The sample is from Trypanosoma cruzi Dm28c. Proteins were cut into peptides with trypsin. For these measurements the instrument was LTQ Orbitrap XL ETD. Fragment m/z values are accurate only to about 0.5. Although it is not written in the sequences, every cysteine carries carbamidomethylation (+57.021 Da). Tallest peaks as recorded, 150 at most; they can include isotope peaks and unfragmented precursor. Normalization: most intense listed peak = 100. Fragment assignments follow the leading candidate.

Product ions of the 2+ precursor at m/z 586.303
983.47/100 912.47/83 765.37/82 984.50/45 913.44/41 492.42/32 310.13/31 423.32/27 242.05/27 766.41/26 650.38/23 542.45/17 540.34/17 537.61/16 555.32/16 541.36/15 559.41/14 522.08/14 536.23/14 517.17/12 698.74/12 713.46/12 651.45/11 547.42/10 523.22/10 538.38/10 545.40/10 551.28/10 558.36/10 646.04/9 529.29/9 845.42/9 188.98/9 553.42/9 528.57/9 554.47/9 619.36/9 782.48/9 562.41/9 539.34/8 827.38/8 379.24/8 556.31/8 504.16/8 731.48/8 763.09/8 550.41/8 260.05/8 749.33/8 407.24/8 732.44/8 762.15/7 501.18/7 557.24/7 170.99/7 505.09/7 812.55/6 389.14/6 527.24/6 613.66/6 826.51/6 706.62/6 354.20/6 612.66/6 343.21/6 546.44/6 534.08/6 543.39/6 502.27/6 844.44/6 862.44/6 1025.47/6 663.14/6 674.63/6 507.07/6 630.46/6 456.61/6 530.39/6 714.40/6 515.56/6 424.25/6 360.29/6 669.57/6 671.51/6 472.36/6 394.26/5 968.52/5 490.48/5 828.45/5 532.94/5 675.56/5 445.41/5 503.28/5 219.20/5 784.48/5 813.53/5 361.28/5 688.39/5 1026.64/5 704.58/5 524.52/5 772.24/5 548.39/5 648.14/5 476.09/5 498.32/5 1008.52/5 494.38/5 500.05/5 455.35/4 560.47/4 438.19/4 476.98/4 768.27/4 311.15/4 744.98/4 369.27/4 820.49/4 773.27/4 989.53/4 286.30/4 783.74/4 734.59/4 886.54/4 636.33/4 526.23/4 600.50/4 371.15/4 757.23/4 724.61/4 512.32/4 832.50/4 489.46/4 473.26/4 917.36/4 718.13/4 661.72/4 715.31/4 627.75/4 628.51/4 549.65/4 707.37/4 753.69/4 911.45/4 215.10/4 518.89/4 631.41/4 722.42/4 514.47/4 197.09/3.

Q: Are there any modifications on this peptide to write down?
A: None to report.

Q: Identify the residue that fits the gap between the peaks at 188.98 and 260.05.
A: Subtraction gives 71.07, which matches the residue mass of alanine (A) (71.04).

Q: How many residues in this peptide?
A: Residues: 10.

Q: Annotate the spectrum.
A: y2 +YK 310.13; y3 +L 423.32; y4 +I 536.23; y5 +N 650.38; y6 +D 765.37; y7 +F 912.47; y8 +A 983.47; y8++ 492.42; b2 +ST 188.98; b3 +A 260.05; b4 +F 407.24; b5 +D 522.08; b7 +NI 749.33; b8 +L 862.44; b9 +Y 1025.47; b2-H2O 170.99; b3-H2O 242.05; b4-H2O 389.14; b5-H2O 504.16; b8-NH3 845.42; a4 379.24; y3 13C 424.25; y5 13C 651.45; y6 13C 766.41; y7 13C 913.44; y8 13C 984.50

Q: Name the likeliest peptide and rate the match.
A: STAFDNILYK
Confidence: 0.99

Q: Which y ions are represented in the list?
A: y2, y3, y4, y5, y6, y7 and y8.